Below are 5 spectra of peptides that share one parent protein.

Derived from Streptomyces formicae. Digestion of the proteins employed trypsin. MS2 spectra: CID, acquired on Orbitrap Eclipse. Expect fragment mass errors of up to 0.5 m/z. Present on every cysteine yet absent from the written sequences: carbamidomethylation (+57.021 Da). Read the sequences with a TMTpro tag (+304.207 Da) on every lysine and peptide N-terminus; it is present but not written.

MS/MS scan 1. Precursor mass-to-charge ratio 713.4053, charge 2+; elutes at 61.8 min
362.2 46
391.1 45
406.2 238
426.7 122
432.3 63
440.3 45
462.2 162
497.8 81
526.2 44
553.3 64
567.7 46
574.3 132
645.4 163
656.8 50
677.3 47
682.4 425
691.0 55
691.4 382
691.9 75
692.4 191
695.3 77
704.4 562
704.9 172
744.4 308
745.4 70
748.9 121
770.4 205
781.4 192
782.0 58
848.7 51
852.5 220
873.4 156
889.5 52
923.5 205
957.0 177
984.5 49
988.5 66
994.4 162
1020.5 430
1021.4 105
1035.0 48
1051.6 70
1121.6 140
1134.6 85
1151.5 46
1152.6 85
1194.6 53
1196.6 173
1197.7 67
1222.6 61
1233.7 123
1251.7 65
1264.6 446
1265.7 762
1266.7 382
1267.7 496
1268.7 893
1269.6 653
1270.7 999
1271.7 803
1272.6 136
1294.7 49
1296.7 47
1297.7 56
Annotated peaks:
432.3 → y4
574.3 → y6 +AA
645.4 → y7 +A
744.4 → y8 +V
873.4 → y9 +E
1020.5 → y10 +F
406.2 → b1 +T
553.3 → b2 +F
682.4 → b3 +E
781.4 → b4 +V
852.5 → b5 +A
923.5 → b6 +A
994.4 → b7 +A
1051.6 → b8 +G
1152.6 → b9 +T
1251.7 → b10 +V
1134.6 → b9-H2O
1233.7 → b10-H2O
704.4 → precursor-H2O++
745.4 → y8 M+1
1021.4 → y10 M+1
Proposed sequence: TFEVAAAGTVR [almost certain]

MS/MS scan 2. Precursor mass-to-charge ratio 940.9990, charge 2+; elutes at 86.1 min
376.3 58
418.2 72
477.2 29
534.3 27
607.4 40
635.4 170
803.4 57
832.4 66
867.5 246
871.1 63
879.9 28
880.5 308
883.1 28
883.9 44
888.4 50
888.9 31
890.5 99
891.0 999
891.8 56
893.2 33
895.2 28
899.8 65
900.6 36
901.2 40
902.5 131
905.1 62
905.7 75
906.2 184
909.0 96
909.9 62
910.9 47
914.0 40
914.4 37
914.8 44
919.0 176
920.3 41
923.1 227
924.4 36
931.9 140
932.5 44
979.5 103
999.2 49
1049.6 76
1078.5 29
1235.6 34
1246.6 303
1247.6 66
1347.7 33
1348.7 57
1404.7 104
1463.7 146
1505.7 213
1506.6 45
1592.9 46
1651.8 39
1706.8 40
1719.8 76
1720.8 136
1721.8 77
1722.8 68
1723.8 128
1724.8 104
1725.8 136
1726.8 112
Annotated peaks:
418.2 → y3 +ENR
832.4 → y6 +WLD
979.5 → y7 +F
1078.5 → y8 +V
1246.6 → y10 +PA
1347.7 → y11 +T
1404.7 → y12 +G
1505.7 → y13 +T
376.3 → b1 +A
477.2 → b2 +T
534.3 → b3 +G
635.4 → b4 +T
803.4 → b6 +PA
902.5 → b7 +V
1049.6 → b8 +F
1235.6 → b9 +W
1348.7 → b10 +L
1463.7 → b11 +D
1592.9 → b12 +E
1706.8 → b13 +N
607.4 → a4
931.9 → precursor-H2O++
1247.6 → y10 M+1
1506.6 → y13 M+1
Proposed sequence: ATGTPAVFWLDENR [almost certain]

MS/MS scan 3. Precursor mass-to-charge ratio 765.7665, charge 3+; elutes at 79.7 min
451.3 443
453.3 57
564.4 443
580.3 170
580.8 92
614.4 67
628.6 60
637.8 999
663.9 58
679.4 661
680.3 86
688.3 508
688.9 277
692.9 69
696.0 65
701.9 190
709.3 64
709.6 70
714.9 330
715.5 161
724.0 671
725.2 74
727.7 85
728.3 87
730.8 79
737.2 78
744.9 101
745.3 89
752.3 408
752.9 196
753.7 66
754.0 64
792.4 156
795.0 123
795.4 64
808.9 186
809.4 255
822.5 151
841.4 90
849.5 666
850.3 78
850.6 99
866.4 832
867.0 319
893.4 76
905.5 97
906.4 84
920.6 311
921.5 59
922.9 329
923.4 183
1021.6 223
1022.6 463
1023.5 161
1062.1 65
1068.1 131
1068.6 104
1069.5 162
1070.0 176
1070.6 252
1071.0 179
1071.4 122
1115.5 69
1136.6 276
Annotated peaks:
451.3 → y1 +K
564.4 → y2 +I
679.4 → y3 +D
792.4 → y4 +L
849.5 → y5 +G
920.6 → y6 +A
1021.6 → y7 +T
1136.6 → y8 +D
701.9 → y10++ +EH
709.3 → b4
822.5 → b5 +L
893.4 → b6 +A
1022.6 → b7 +E
580.3 → b8++ +H
688.3 → b10++ +DT
724.0 → b11++ +A
752.3 → b12++ +G
809.4 → b13++ +L
866.4 → b14++ +D
922.9 → b15++ +I
692.9 → y10-H2O++
714.9 → b11-H2O++
637.8 → b9++ or y9++
680.3 → y3 M+1
921.5 → y6 M+1
1023.5 → b7 M+1
Proposed sequence: VAAYLAEHDTAGLDIK [almost certain]

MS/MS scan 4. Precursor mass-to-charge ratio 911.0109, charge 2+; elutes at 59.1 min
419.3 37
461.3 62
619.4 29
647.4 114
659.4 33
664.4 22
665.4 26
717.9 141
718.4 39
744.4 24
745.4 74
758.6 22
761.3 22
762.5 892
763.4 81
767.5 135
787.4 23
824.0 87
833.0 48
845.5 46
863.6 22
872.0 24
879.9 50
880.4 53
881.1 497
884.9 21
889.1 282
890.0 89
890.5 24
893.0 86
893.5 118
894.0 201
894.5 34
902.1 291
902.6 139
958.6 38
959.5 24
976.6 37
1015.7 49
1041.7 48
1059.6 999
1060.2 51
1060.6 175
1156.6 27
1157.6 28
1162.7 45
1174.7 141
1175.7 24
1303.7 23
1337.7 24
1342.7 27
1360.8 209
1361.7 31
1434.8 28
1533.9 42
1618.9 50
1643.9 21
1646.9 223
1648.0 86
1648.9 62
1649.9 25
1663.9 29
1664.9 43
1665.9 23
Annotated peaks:
659.4 → y6
758.6 → y7 +V
1059.6 → y10 +TIS
1174.7 → y11 +D
1360.8 → y13 +GE
461.3 → b1 +R
647.4 → b3 +GE
762.5 → b4 +D
863.6 → b5 +T
976.6 → b6 +I
1162.7 → b8 +SV
1434.8 → b11 +TGN
717.9 → b11++
1533.9 → b12 +V
767.5 → b12++
1646.9 → b13 +L
824.0 → b13++
1041.7 → y10-H2O
1156.6 → y11-H2O
1157.6 → y11-NH3
1342.7 → y13-H2O
744.4 → b4-H2O
745.4 → b4-NH3
619.4 → a3
1618.9 → a13
902.1 → precursor-H2O++
763.4 → b4 M+1
1175.7 → y11 M+1
1361.7 → y13 M+1
1648.0 → b13 M+1
Proposed sequence: RGEDTISVTGNVLR [almost certain]

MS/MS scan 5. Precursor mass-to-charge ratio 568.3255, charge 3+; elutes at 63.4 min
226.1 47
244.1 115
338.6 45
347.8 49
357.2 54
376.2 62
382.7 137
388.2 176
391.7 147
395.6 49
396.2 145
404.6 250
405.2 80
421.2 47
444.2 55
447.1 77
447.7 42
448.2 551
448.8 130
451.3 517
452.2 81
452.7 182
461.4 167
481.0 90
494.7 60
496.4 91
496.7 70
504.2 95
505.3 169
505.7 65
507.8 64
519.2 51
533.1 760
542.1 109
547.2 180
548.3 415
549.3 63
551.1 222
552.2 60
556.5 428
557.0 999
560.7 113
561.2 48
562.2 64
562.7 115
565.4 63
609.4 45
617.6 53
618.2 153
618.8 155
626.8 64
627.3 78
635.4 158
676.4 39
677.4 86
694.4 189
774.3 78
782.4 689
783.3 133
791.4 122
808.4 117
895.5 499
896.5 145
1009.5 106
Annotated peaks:
451.3 → y1 +K
565.4 → y2 +N
694.4 → y3 +E
347.8 → y3++
808.4 → y4 +N
461.4 → y5++ +L
376.2 → b1 +A
635.4 → b4 +TGT
782.4 → b5 +F
391.7 → b5++
895.5 → b6 +L
448.2 → b6++
1009.5 → b7 +N
505.3 → b7++
626.8 → b9++ +EN
548.3 → y2-NH3
676.4 → y3-H2O
677.4 → y3-NH3
791.4 → y4-NH3
382.7 → b5-H2O++
496.4 → b7-H2O++
562.7 → precursor-H2O+++
452.2 → y1 M+1
549.3 → y2-NH3 M+1
783.3 → b5 M+1
896.5 → b6 M+1
Proposed sequence: ATGTFLNENK [almost certain]

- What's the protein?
  Isocitrate dehydrogenase [NADP] (KY5_1371c, A0A291Q3V9).

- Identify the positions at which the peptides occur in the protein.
  TFEVAAAGTVR (424-434), ATGTPAVFWLDENR (477-490), VAAYLAEHDTAGLDIK (500-515), RGEDTISVTGNVLR (532-545), ATGTFLNENK (634-643).

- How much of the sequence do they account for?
  Out of 739 residues, 65; that is 9%.